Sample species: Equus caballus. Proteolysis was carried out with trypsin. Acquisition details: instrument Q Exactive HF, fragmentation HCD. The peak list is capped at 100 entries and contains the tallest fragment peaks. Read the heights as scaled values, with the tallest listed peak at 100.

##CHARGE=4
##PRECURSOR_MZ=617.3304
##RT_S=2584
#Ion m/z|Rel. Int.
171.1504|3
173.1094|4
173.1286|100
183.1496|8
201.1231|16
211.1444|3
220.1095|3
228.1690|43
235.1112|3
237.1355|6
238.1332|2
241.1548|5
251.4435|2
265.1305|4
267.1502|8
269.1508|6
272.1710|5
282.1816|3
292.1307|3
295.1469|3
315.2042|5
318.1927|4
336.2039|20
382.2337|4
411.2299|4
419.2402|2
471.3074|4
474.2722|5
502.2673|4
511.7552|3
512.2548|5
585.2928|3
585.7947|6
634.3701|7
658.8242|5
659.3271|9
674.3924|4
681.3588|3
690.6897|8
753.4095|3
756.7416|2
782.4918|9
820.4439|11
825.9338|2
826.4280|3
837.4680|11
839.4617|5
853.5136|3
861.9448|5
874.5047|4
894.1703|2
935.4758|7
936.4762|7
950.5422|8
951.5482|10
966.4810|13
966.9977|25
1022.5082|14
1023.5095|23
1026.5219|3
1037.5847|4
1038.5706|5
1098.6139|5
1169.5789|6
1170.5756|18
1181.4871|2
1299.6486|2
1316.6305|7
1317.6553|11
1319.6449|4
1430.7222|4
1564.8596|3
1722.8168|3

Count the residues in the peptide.
It contains 21 residues.

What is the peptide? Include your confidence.
SIVVHPIAGYIFFSDWYRPAK
Reliability: almost certain

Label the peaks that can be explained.
173.1286 -> a2, 201.1231 -> b2, 282.1816 -> b3-H2O, 292.1307 -> internal AGY, 315.2042 -> y3, 336.2039 -> internal VVH, 419.2402 -> internal HPIA, 471.3074 -> y4, 502.2673 -> internal PIAGY, 511.7552 -> y8^2, 585.2928 -> y9^2, 634.3701 -> y5, 658.8242 -> y10^2, 820.4439 -> y6, 874.5047 -> b9, 935.4758 -> y7, 936.4762 -> y7+i, 1022.5082 -> y8, 1037.5847 -> b10, 1169.5789 -> y9, 1316.6305 -> y10

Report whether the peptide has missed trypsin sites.
No missed cleavages.